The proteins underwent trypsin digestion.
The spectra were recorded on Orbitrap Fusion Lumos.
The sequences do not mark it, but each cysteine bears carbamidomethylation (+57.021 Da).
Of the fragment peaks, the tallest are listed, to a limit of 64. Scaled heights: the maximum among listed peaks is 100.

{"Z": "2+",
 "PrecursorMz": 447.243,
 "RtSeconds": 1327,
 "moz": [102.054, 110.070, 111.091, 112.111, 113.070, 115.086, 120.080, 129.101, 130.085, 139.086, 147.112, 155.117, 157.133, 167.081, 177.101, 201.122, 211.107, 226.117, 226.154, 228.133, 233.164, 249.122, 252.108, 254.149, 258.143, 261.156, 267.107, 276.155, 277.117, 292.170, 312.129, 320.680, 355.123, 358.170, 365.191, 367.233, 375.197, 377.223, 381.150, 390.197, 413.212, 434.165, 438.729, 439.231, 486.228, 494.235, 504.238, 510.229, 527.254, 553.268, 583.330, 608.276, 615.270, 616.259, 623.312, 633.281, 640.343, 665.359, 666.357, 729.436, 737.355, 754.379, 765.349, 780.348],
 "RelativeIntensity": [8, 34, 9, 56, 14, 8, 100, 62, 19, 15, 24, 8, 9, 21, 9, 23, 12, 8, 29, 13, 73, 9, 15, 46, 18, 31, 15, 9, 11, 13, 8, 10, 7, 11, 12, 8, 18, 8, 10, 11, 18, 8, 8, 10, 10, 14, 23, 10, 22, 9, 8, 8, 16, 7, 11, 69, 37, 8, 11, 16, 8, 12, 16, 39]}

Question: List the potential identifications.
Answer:
#1 [Delta:H(2)C(2)]-ININHEK - good, 90%

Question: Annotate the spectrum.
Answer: 147.112 y1 | 276.155 y2 | 413.212 y3 | 527.254 y4 | 640.343 y5 | 754.379 y6 | 254.149 b2 | 367.233 b3 | 129.101 y1-H2O | 130.085 y1-NH3 | 258.143 y2-H2O | 510.229 y4-NH3 | 623.312 y5-NH3 | 737.355 y6-NH3 | 365.191 b6-H2O 2+ | 112.111 a1 | 226.154 a2 | 438.729 prec-NH3 2+ | 381.150 int. NHE | 494.235 int. INHE | 102.054 imm(E) | 110.070 imm(H)

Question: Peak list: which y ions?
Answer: y1, y2, y3, y4, y5 and y6.

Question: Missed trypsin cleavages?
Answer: Zero.

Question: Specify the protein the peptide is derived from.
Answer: Acyl-ACP thioesterase (Fjoh_3454, A5FE97), residues 151 to 157.